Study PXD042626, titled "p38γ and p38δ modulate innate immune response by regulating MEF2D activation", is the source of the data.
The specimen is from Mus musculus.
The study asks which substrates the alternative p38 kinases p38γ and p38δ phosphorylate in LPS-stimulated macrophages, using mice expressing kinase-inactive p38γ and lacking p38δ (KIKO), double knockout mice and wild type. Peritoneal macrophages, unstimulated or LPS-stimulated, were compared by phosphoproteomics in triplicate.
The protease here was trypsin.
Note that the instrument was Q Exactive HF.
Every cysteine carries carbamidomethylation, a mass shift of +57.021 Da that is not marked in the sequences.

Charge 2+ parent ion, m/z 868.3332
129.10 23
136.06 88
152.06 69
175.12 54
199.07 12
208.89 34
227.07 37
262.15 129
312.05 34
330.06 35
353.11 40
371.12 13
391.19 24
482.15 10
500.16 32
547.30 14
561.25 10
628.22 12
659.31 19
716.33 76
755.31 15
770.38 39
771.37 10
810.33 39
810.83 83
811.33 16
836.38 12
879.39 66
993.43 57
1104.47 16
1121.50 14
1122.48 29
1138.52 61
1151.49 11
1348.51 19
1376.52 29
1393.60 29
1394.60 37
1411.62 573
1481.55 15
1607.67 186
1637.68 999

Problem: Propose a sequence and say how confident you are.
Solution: [Acetyl]-S[Phospho]DSGEQNYGERESR
Confidence in the match: confident

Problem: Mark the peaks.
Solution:
1411.62 y12
262.15 y2
716.33 y6-NH3
1138.52 y9
993.43 y8-NH3
175.12 y1
1394.60 y12-NH3
227.07 b2-H3PO4
500.16 b5-H3PO4
1393.60 y12-H2O
391.19 y3
659.31 y5-NH3
755.31 y13-NH3++
547.30 y4
1121.50 y9-NH3
371.12 b4-H3PO4
628.22 b6-H3PO4
561.25 y9-NH3++